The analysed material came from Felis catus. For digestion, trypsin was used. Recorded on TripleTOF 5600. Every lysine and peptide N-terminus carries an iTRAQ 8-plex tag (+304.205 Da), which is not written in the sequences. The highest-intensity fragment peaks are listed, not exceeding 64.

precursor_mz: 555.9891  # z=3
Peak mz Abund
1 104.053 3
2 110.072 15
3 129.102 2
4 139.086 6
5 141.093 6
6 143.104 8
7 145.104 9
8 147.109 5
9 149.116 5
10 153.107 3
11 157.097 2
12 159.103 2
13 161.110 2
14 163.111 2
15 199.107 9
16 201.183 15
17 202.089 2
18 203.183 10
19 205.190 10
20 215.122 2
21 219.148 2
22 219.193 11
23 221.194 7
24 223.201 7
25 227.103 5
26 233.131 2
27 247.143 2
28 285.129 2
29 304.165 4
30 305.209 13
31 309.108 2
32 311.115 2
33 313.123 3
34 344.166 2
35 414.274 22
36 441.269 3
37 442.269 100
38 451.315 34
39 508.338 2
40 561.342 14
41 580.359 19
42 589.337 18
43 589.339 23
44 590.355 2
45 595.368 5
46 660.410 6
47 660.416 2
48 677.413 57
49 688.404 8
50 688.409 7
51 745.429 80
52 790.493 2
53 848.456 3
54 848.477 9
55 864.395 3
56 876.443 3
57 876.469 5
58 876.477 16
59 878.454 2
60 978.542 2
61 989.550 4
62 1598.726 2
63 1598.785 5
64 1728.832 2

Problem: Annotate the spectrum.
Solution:
- y1, 451.315
- y2, 580.359
- y3, 677.413
- y4, 790.493
- b1, 442.269
- b2, 589.339
- b3, 688.409
- b4, 745.429
- b5, 876.469
- b6, 989.550
- a1, 414.274
- a2, 561.342
- a3, 660.416
- a5, 848.477
- VG-CO internal, 129.102
- VG internal, 157.097
- PE-CO internal, 199.107
- FV-CO internal, 219.148
- PE internal, 227.103
- FV internal, 247.143
- FVG internal, 304.165
- imm M, 104.053
- imm H, 110.072
- cleaved tag, 305.209

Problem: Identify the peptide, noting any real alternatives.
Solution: HFVGMLPEK
Assignment confidence: 99%
Could also be: nothing close

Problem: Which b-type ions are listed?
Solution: b1, b2, b3, b4, b5 and b6.

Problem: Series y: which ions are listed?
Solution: y1, y2, y3 and y4.

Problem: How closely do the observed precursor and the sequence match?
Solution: theoretical_mz=555.9917; error=-4.7 ppm.